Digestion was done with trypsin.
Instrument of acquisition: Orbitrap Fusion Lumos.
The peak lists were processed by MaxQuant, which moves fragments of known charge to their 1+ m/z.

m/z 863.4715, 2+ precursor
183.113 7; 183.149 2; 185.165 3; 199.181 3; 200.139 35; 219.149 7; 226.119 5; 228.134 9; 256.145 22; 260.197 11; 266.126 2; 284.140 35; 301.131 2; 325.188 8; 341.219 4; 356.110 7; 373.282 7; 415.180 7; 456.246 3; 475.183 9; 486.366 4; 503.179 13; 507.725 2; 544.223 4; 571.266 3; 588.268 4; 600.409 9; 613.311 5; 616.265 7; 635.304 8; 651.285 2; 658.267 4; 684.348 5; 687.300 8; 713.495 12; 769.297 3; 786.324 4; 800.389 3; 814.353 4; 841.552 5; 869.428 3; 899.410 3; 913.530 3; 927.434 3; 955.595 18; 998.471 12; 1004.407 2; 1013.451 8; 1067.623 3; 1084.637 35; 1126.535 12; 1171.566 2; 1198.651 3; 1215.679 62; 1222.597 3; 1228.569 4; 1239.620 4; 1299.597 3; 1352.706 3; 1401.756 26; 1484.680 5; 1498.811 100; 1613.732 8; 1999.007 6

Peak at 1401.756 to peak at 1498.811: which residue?
Difference 97.055, in line with proline (P) (residue mass 97.053).

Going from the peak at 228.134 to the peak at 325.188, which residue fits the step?
Spacing 97.054 -> proline (P), residue mass 97.053.

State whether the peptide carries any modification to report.
No, there is none to report.

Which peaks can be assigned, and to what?
260.197: y2
373.282: y3
486.366: y4
600.409: y5
713.495: y6
841.552: y7
955.595: y8
1084.637: y9
1215.679: y10
1401.756: y11
1498.811: y12
228.134: b2
325.188: b3
1013.451: b8
1126.535: b9
1198.651: y10-NH3
200.139: a2
256.145: internal PW-CO
284.140: internal PW
341.219: internal LNL
415.180: internal PWM
544.223: internal PWME
658.267: internal PWMEN
786.324: internal PWMENQ

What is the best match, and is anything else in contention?
NLPWMENQLNLLLK
Conf.: 0.99